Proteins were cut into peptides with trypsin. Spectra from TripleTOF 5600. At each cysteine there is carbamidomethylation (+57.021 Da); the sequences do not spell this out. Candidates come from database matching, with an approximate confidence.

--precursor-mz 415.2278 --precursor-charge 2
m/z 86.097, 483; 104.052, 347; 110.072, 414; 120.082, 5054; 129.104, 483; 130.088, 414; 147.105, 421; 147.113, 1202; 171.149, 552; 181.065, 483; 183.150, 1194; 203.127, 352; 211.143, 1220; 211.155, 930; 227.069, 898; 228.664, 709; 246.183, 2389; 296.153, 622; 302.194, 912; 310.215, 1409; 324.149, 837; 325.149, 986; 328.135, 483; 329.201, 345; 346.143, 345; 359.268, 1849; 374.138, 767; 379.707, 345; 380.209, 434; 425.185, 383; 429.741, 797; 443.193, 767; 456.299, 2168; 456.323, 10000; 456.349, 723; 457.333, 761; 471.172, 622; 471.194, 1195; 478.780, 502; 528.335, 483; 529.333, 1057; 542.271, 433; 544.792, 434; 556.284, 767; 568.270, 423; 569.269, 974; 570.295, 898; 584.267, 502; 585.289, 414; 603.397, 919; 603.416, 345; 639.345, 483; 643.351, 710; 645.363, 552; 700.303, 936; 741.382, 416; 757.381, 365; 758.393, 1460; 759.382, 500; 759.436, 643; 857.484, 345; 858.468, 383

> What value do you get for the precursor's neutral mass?
The m/z less the proton mass (1.00728), all multiplied by 2, is 828.441 Da.

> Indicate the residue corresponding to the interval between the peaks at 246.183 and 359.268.
The gap amounts to 113.085; the matching residue is leucine or isoleucine (L/I) at residue mass 113.084.

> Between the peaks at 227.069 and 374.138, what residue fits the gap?
Difference 147.069, in line with phenylalanine (F) (residue mass 147.068).

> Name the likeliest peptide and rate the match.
{"[-17.0265]-QDFPLVK": "secure"}

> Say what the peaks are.
86.097 Imm-L/I | 120.082 Imm-F | 129.104 y1-H2O+ | 130.088 y1-NH3+ | 147.113 y1+ | 227.069 b2+ | 228.664 y4++ | 246.183 y2+ | 302.194 y5++ | 310.215 int(PLV) | 346.143 a3+ | 359.268 y3+ | 374.138 b3+ | 443.193 a4+ | 456.323 y4+ | 471.194 b4+ | 556.284 a5+ | 584.267 b5+ | 603.397 y5+

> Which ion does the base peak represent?
The ion observed at m/z 456.323 is y4+. It represents the last 4 residues (PLVK), charge 1+.

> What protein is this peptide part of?
V-type proton ATPase subunit E 1 (ATP6V1E1, P36543), residues 139 to 145.